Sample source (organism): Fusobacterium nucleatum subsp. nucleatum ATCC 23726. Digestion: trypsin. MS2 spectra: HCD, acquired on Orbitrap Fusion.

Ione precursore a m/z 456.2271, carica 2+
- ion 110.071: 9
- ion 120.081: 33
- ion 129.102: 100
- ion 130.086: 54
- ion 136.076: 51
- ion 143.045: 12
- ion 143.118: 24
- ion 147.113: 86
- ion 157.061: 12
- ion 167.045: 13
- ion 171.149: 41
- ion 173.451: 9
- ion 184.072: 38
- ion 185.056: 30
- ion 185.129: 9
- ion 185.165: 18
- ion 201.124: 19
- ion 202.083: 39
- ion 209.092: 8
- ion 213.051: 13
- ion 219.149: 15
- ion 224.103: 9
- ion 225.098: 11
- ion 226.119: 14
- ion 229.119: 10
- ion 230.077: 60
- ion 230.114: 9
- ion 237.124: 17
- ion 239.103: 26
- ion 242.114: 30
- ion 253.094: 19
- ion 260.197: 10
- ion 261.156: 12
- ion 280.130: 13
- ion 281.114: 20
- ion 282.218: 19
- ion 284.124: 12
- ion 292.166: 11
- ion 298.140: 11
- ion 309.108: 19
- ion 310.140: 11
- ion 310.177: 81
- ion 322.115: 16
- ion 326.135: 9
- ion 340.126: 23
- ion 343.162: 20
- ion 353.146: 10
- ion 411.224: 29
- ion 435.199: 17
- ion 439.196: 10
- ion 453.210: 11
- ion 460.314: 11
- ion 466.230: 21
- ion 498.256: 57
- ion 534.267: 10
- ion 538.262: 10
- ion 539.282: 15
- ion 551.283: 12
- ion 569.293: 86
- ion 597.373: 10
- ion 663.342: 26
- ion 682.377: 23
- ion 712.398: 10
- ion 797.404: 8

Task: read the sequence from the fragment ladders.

The uncharged mass of the precursor at m/z 456.2271 (2+) is 910.440 Da.

y series | from C-terminus | start H2O + H+ (19.018):
y1 147.113: +128.095 = K
y2 310.177: +163.064 = Y
y3 411.224: +101.047 = T
y4 498.256: +87.032 = S
y5 569.293: +71.037 = A
y6 682.377: +113.084 = L/I
y7 797.404: +115.027 = D
Gap from the last y ion to MH+: 114.04 = N

From a start of one proton (1.007), the b ions read from the N-terminal end:
b2 230.077: +229.070 = possibly D + N (order not shown)
b3 343.162: +113.085 = L/I

The matched peptide is NDLASTYK, calculated mass 910.440 Da. The steps do not tell L from I, so the letters chosen there are not shown by the ladders.

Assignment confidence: high, 99%
Assignments: {"129.102": "y_1-H2O", "130.086": "y_1-NH3", "136.076": "Imm-Y", "147.113": "y_1", "185.129": "int. LA", "201.124": "int. DL-CO", "202.083": "a_2", "213.051": "b_2-NH3", "229.119": "int. DL", "230.077": "b_2", "292.166": "y_2-H2O", "310.177": "y_2", "326.135": "b_3-NH3", "343.162": "b_3", "411.224": "y_3", "498.256": "y_4", "551.283": "y_5-H2O", "569.293": "y_5", "682.377": "y_6", "797.404": "y_7"}